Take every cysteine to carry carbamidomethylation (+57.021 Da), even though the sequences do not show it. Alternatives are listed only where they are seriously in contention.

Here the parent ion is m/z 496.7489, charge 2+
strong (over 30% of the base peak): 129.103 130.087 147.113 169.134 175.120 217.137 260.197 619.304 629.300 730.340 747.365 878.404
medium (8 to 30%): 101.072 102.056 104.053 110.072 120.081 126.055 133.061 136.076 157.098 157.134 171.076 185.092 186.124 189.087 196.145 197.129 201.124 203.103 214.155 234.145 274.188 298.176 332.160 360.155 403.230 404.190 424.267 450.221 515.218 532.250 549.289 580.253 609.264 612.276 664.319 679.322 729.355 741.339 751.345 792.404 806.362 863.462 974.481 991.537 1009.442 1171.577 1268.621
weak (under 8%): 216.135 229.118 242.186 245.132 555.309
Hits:
#1 QLSDVTDSK	0.98
Explained intensity: 24% | Cleavages seen: 6 of 8 | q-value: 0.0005 | Species: Trypanosoma brucei | Residues whose order the peaks leave open: Q1-L2, T6-D7
Explained peaks:
m/z 101.072: a1
m/z 129.103: y1-H2O
m/z 130.087: y1-NH3
m/z 147.113: y1
m/z 214.155: a2
m/z 216.135: y2-H2O
m/z 234.145: y2
m/z 450.221: y4
m/z 549.289: y5
m/z 664.319: y6
m/z 741.339: b7-H2O
m/z 751.345: y7
Another precursor seems to contribute: IMQSEEVR/2 at m/z 496.25, with y1 175.120, b2 245.132, y2 274.188, y3 403.230, y5 619.304, y6 747.365, y7 878.404

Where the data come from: The sample was taken from Trypanosoma brucei. BioID streptavidin enrichment; short SDS-PAGE single band, reduction, alkylation, in-gel trypsin digest; nanoLC C18 108 min gradient on Q Exactive, positive mode, top-12 data-dependent HCD. Experimental condition: material: cells; time: bloodstream form. Proteins were cut into peptides with trypsin. The instrument used was Q Exactive. Note that fragments of known charge are reported as if singly charged.